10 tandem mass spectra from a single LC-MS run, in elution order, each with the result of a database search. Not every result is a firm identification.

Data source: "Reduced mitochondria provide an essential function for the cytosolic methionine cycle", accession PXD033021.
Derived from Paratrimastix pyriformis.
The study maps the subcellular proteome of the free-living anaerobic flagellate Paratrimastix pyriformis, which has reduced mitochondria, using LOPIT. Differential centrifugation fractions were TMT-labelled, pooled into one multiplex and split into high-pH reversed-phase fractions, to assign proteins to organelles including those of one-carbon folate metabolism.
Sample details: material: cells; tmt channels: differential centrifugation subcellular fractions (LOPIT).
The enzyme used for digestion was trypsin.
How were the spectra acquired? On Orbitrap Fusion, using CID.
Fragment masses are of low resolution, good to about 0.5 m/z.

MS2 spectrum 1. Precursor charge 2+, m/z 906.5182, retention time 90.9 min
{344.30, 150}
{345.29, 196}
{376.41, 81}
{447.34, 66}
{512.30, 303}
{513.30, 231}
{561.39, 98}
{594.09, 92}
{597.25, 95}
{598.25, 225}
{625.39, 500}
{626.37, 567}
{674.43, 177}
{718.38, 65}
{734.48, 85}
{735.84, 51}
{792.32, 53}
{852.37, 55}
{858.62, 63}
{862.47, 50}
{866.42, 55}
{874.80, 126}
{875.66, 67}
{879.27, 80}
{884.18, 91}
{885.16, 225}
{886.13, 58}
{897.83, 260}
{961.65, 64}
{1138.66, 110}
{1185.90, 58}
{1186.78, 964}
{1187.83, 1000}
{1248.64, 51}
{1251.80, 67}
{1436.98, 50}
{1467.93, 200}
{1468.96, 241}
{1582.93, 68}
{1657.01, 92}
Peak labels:
* 376.41 = y1
* 447.34 = y2
* 561.39 = y3
* 674.43 = y4
* 961.65 = y7
* 1187.83 = y9
* 1468.96 = y12
* 344.30 = b1
* 512.30 = b3
* 625.39 = b4
* 1138.66 = b9
* 1251.80 = b10
* 1436.98 = b12
* 597.25 = a4
* 897.83 = prec-H2O^2+
Candidate peptides: {"(+229.16)-NPAIPETAN(+0.98)LNAK(+229.16)": 0.50, "(+229.16)-N(+0.98)PAIPETANLNAK(+229.16)": 0.40}
The site of the modification is ambiguous.
From protein: dihydropyrimidine dehydrogenase (NADP(+)) (PAPYR_2780, A0ABQ8UP25) | Residues: 172-184

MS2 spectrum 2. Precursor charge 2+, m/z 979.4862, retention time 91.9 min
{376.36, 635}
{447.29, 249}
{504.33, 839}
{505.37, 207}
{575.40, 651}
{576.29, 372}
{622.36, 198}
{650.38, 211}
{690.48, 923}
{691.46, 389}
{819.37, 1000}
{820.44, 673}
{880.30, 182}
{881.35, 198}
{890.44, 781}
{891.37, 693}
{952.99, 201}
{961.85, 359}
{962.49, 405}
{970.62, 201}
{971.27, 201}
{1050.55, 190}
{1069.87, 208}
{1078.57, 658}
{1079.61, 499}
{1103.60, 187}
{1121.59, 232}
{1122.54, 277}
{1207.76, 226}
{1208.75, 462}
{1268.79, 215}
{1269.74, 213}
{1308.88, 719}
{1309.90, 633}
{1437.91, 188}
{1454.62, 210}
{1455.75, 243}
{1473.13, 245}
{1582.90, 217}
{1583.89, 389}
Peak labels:
* 376.36 = y1
* 447.29 = y2
* 504.33 = y3
* 575.40 = y4
* 690.48 = y5
* 819.37 = y6
* 890.44 = y7
* 1078.57 = y9
* 1207.76 = y10
* 1308.88 = y11
* 650.38 = b5
* 880.30 = b7
* 1268.79 = b11
* 1454.62 = b13
* 1582.90 = b15
* 1050.55 = b9-H2O
* 1121.59 = b10-H2O
* 622.36 = a5
* 970.62 = prec-H2O^2+
* 505.37 = y3 isotope
* 691.46 = y5 isotope
* 820.44 = y6 isotope
* 1079.61 = y9 isotope
* 1269.74 = b11 isotope
* 1309.90 = y11 isotope
Candidate peptides: {"LMELYTETSAEDAGAK(+229.16)": 0.99}
Explained intensity: 71% | Backbone bonds with an ion: 10 of 15 | From protein: Small ribosomal subunit protein eS1 (PAPYR_7899, A0ABQ9YMN6) | Residues: 229-244

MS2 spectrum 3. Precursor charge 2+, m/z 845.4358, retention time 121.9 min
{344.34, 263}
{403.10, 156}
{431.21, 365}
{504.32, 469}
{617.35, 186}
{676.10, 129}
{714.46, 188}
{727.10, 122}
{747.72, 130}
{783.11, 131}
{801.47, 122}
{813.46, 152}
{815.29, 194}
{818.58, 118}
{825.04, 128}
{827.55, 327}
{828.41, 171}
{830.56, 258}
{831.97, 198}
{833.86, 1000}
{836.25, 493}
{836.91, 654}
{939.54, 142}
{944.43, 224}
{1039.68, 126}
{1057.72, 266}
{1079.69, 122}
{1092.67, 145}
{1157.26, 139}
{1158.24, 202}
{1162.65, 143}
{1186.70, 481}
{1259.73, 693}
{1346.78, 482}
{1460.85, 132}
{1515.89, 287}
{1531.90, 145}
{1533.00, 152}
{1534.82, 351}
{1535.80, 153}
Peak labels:
* 504.32 = y4
* 1162.65 = y9
* 1259.73 = y10
* 1346.78 = y11
* 344.34 = b1
* 431.21 = b2
* 714.46 = b4
* 944.43 = b6
* 1057.72 = b7
* 1186.70 = b8
* 1515.89 = b11
* 830.56 = y7-NH3
* 1039.68 = b7-H2O
* 836.91 = prec-H2O^2+
Candidate peptides: {"(+229.16)-NSPWETLESLER": 0.99}
Explained intensity: 47% | Backbone bonds with an ion: 8 of 11 | From protein: Pyruvate:ferredoxin oxidoreductase (PAPYR_7937, A0ABQ8UEB4) | Residues: 560-571

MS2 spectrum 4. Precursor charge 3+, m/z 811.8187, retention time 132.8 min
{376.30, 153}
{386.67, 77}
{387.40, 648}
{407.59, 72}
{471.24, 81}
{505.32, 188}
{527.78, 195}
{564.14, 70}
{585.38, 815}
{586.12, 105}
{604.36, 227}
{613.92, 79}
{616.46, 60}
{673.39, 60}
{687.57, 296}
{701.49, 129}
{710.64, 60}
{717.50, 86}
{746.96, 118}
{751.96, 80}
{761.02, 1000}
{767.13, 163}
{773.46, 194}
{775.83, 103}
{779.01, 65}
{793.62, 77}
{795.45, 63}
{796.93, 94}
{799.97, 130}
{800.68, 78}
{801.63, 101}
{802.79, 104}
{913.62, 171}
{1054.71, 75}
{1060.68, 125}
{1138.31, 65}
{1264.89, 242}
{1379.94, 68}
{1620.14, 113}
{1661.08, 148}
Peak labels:
* 376.30 = y1
* 505.32 = y2
* 604.36 = y3
* 717.50 = y4
* 913.62 = y6
* 1060.68 = y7
* 1264.89 = y9
* 1379.94 = y10
* 746.96 = y11^2+
* 1661.08 = y13
* 387.40 = b3^2+
* 471.24 = b5^2+
* 1054.71 = b6
* 527.78 = b6^2+
* 585.38 = b7^2+
* 613.92 = b8^2+
* 687.57 = b9^2+
* 761.02 = b10^2+
* 751.96 = b10-H2O^2+
* 801.63 = b11-H2O^2+
* 773.46 = b3 or y12-H2O^2+
Candidate peptides: {"(+229.16)-K(+229.16)ADPALN(+0.98)GFFVPLVEK(+229.16)": 0.99}
Explained intensity: 75% | Backbone bonds with an ion: 11 of 15 | From protein: non-specific serine/threonine protein kinase (PAPYR_1020, A0ABQ8UW92) | Residues: 477-492

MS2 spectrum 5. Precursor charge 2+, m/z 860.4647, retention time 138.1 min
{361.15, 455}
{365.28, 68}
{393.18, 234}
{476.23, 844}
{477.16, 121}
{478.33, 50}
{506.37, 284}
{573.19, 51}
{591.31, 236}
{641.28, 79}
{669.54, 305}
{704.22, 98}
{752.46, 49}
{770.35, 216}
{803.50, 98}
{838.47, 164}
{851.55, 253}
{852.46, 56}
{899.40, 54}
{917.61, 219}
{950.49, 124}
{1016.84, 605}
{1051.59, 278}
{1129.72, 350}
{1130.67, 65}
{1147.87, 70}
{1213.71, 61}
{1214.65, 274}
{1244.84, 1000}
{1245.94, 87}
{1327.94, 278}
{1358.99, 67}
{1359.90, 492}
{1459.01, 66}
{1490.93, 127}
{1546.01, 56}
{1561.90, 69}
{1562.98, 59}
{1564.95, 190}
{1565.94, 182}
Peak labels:
* 361.15 = y3
* 476.23 = y4
* 591.31 = y5
* 704.22 = y6
* 803.50 = y7
* 950.49 = y8
* 1051.59 = y9
* 1214.65 = y10
* 1327.94 = y11
* 393.18 = b1
* 506.37 = b2
* 669.54 = b3
* 770.35 = b4
* 917.61 = b5
* 1016.84 = b6
* 1129.72 = b7
* 1244.84 = b8
* 1359.90 = b9
* 1459.01 = b10
* 1546.01 = b11
* 573.19 = y5-H2O
* 752.46 = b4-H2O
* 899.40 = b5-H2O
* 365.28 = a1
* 641.28 = a3
* 851.55 = prec-H2O^2+
* 477.16 = y4 isotope
* 1130.67 = b7 isotope
* 1245.94 = b8 isotope
Candidate peptides: {"(+229.16)-YLYTFVLN(+0.98)DVSR": 0.99}
Explained intensity: 87% | Backbone bonds with an ion: 11 of 11 | From protein: Large subunit ribosomal protein L38e (PAPYR_7711, A0ABQ8UC90) | Residues: 41-52

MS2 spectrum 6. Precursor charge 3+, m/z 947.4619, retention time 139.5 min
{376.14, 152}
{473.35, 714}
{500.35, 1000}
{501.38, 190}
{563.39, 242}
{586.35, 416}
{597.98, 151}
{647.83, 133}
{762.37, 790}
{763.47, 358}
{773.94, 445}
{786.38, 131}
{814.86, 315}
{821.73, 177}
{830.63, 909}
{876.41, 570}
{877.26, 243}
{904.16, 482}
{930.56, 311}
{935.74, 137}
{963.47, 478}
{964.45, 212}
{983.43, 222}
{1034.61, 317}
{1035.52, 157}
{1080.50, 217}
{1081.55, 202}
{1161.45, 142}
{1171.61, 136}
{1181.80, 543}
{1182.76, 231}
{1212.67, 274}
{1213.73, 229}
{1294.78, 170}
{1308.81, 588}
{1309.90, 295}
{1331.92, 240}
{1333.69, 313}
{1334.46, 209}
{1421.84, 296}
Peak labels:
* 762.37 = y6
* 876.41 = y7
* 963.47 = y8
* 1034.61 = y9
* 1294.78 = y11
* 647.83 = y11^2+
* 786.38 = y14^2+
* 814.86 = y15^2+
* 1212.67 = b11
* 773.94 = b15^2+
* 830.63 = b16^2+
* 904.16 = b17^2+
* 983.43 = b19^2+
* 1333.69 = b25^2+
* 821.73 = b16-H2O^2+
* 930.56 = b18-H2O^2+
* 473.35 = a3
* 763.47 = y6 isotope
* 877.26 = y7 isotope
* 964.45 = y8 isotope
* 1035.52 = y9 isotope
* 1213.73 = b11 isotope
Candidate peptides: {"(+229.16)-N(+0.98)GVPDGNGGTIGGGYIFASNPDEVFR": 0.55, "(+229.16)-NGVPDGN(+0.98)GGTIGGGYIFASNPDEVFR": 0.30, "other": 0.15}
The site of the modification is ambiguous.
From protein: Heat shock protein 40 (PAPYR_1855, A0ABQ8USC3) | Residues: 74-99

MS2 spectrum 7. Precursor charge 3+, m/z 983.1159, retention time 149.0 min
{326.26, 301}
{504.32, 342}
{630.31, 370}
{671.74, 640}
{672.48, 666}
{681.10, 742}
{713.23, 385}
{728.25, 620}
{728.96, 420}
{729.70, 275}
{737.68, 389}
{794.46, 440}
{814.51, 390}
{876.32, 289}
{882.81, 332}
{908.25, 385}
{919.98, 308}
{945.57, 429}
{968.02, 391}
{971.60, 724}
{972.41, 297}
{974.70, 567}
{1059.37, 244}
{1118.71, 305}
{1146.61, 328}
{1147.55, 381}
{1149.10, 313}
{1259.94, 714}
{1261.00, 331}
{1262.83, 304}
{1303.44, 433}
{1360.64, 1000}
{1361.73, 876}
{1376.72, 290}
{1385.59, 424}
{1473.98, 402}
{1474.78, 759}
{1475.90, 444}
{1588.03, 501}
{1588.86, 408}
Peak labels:
* 326.26 = y2
* 713.23 = y6
* 814.51 = y7
* 945.57 = y8
* 1360.64 = y12
* 1474.78 = y13
* 974.70 = b8
* 1259.94 = b11
* 1473.98 = b13
* 737.68 = b13^2+
* 1588.03 = b14
* 794.46 = b14^2+
* 1385.59 = b25^2+
* 1146.61 = b10 or b21^2+
* 1261.00 = b11 isotope
* 1361.73 = y12 isotope
* 1475.90 = y13 isotope
* 1588.86 = b14 isotope
Candidate peptides: {"(+229.16)-GITASTDVGDITLNPC(+57.02)GTMTGDSQFC(+57.02)": 0.90}
Explained intensity: 50% | Backbone bonds with an ion: 9 of 25 | From protein: Autophagy-related protein 27 (PAPYR_838, A0ABQ8V154) | Residues: 35-60

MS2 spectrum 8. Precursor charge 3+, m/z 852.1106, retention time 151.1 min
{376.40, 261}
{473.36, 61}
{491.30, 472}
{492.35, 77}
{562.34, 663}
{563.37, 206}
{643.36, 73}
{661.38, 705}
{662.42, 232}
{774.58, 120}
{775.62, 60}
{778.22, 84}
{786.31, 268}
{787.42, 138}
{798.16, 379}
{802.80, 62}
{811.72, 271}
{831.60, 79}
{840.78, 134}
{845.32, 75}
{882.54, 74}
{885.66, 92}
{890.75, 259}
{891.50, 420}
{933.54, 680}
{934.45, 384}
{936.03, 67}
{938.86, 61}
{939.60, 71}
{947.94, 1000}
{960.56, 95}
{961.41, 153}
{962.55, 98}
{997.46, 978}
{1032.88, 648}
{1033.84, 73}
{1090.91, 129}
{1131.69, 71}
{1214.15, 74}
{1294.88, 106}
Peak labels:
* 376.40 = y1
* 491.30 = y2
* 562.34 = y3
* 661.38 = y4
* 774.58 = y5
* 845.32 = y6
* 960.56 = y7
* 811.72 = y12^2+
* 786.31 = b5
* 933.54 = b6
* 1131.69 = b8
* 1294.88 = b9
* 798.16 = b11^2+
* 890.75 = b13^2+
* 947.94 = b14^2+
* 997.46 = b15^2+
* 1032.88 = b16^2+
* 473.36 = y2-H2O
* 643.36 = y4-H2O
* 492.35 = y2 isotope
* 563.37 = y3 isotope
* 662.42 = y4 isotope
* 775.62 = y5 isotope
* 787.42 = b5 isotope
* 934.45 = b6 isotope
Candidate peptides: {"(+229.16)-GQNWAFPTYNWDAIVADK(+229.16)": 0.99}
Explained intensity: 83% | Backbone bonds with an ion: 11 of 17 | From protein: 4-alpha-glucanotransferase (PAPYR_1866, A0ABQ8UTR8) | Residues: 591-608

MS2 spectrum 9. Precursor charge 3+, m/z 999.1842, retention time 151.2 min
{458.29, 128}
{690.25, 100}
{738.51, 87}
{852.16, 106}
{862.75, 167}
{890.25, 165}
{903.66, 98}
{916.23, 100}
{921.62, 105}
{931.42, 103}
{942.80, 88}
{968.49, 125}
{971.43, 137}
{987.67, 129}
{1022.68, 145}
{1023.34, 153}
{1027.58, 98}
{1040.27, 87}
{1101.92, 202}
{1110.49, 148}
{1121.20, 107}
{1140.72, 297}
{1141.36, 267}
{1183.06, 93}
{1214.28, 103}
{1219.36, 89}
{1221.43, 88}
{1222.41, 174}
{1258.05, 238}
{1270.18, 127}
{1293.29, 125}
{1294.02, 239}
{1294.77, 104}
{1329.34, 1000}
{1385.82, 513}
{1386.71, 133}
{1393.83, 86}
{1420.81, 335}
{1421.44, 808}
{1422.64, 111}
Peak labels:
* 987.67 = y18^2+
* 1023.34 = y19^2+
* 458.29 = b2
* 1140.72 = b18^2+
* 1222.41 = b19^2+
* 1258.05 = b20^2+
* 1293.29 = b21^2+
* 1420.81 = b24^2+
Candidate peptides: {"(+229.16)-IDLGC(+57.02)YAPVAWPPRPEIDYAAALAH": 0.90}
Explained intensity: 21% | Backbone bonds with an ion: 8 of 24 | From protein: Aminoacyl tRNA synthase complex-interacting multifunctional protein 1 (PAPYR_3929, A0ABQ8UN33) | Residues: 192-216

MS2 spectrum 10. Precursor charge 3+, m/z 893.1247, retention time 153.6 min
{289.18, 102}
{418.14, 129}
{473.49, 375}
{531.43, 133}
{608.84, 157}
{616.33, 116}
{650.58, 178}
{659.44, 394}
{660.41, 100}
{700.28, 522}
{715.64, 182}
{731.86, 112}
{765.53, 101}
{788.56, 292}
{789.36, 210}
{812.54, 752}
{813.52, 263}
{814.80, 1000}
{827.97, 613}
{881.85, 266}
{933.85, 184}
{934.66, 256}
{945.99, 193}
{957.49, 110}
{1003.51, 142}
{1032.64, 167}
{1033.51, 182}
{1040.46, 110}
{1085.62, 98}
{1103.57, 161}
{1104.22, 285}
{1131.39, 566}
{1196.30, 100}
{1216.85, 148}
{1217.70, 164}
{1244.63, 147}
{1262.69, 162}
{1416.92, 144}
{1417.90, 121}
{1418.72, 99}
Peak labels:
* 289.18 = y2
* 418.14 = y3
* 531.43 = y4
* 788.56 = y6
* 1032.64 = y8
* 1103.57 = y9
* 731.86 = y13^2+
* 1216.85 = b10
* 659.44 = b11^2+
* 1416.92 = b12
* 1085.62 = y9-H2O
* 650.58 = b11-H2O^2+
* 700.28 = b12-H2O^2+
* 814.80 = b15-H2O^2+ or b6
* 1417.90 = b12 isotope
Candidate peptides: {"(+229.16)-VDALGESTDVTVGTAMLQQ(+0.98)LENR": 0.75, "(+229.16)-VDALGESTDVTVGTAMLQ(+0.98)QLENR": 0.10, "other": 0.15}
The site of the modification is ambiguous.
From protein: Nucleolar protein 58 (PAPYR_4660, A0ABQ8URK7) | Residues: 366-388